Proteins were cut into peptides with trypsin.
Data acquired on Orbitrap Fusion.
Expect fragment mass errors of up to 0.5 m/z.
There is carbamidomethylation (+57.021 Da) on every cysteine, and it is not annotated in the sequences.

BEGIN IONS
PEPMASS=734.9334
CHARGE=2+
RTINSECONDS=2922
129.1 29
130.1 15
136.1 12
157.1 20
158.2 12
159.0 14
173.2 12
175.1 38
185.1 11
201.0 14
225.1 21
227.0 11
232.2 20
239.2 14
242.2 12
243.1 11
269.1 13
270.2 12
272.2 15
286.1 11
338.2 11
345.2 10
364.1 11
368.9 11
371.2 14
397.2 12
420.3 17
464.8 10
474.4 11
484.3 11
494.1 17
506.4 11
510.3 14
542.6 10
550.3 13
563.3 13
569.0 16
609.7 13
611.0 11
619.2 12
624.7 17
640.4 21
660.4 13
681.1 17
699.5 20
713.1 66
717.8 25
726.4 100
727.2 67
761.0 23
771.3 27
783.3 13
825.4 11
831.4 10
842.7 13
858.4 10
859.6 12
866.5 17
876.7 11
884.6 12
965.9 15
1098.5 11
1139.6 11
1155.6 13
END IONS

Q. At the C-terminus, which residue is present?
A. Arginine (R)

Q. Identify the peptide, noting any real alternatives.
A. RITLTLPAVQNSR (prob. 99%)

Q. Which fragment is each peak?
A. 726.4 = prec-H2O++ | 175.1 = y1 | 129.1 = a1 | 771.3 = y7 | 157.1 = y1-H2O | 866.5 = b8 | 371.2 = b3 | 884.6 = y8 | 242.2 = a2 | 270.2 = b2 | 1098.5 = y10 | 484.3 = b4

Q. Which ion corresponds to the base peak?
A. m/z 726.4 = prec-H2O++; the whole peptide after loss of water.

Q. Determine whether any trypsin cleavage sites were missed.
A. Uncut after R1; total 1.

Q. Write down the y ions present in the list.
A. y1, y7, y8 and y10.

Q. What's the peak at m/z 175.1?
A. m/z 175.1 represents y1, namely the last residue (R), charge 1+.